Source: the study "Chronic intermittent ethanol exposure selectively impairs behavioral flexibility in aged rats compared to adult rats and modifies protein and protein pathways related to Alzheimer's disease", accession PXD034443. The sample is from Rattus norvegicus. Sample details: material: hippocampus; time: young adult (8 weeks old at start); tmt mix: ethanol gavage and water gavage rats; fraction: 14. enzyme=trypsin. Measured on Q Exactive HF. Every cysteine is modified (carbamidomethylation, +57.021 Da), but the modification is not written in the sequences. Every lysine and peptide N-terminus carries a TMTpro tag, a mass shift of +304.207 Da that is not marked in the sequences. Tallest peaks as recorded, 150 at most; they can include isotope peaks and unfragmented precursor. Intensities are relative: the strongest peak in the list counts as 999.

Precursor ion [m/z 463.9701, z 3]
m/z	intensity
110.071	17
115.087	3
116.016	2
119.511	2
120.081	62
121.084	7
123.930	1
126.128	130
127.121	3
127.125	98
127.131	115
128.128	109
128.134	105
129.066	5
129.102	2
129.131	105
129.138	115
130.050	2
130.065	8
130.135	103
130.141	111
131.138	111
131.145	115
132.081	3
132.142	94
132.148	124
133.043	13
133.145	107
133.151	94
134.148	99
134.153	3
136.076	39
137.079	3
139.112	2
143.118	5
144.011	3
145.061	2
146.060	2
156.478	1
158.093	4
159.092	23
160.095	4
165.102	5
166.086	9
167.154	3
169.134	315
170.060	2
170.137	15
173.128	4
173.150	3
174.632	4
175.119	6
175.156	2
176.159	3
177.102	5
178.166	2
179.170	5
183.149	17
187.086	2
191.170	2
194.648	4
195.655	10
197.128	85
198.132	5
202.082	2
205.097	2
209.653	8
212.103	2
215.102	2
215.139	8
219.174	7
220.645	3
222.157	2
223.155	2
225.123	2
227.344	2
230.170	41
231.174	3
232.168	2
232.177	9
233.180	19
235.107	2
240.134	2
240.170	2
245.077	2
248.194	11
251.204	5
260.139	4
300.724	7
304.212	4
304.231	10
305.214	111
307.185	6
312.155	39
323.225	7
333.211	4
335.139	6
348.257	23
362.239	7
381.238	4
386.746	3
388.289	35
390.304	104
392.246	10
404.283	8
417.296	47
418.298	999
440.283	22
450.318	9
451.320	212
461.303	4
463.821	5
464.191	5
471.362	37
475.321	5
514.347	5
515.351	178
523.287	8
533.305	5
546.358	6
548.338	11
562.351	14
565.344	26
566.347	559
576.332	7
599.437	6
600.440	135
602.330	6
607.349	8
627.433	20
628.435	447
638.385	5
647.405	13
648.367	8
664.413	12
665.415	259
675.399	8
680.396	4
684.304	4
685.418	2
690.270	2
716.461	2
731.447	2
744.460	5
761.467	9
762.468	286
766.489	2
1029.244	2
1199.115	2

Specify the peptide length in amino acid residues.
Residue count: 7.

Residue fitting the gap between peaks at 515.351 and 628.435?
The two peaks differ by 113.084; this matches leucine or isoleucine (L/I), residue mass 113.084.

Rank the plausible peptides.
LPIPVDK, 0.95; alternatively LPLPVDK, 0.05
Mass alone cannot separate the I and L versions.

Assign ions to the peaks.
y_1 (451.320), y_2 (566.347), y_3 (665.415), y_3^2 (333.211), y_4 (762.468), b_1 (418.298), b_2 (515.351), b_3 (628.435), y_2-18 (548.338), y_3-18 (647.405), y_4-18 (744.460), a_1 (390.304), a_3 (600.440), internal PV-28 (169.134), internal PV (197.128), internal VD (215.102), internal PVD (312.155), tag ion (305.214), reporter (126.128), reporter (127.121), reporter (127.125), reporter (127.131), reporter (128.128), reporter (128.134), reporter (129.131), reporter (129.138), reporter (130.135), reporter (130.141), reporter (131.138), reporter (131.145), reporter (132.142), reporter (132.148), reporter (133.145), reporter (133.151), reporter (134.148), reporter (134.153), internal PV-28+i (170.137), internal PV+i (198.132)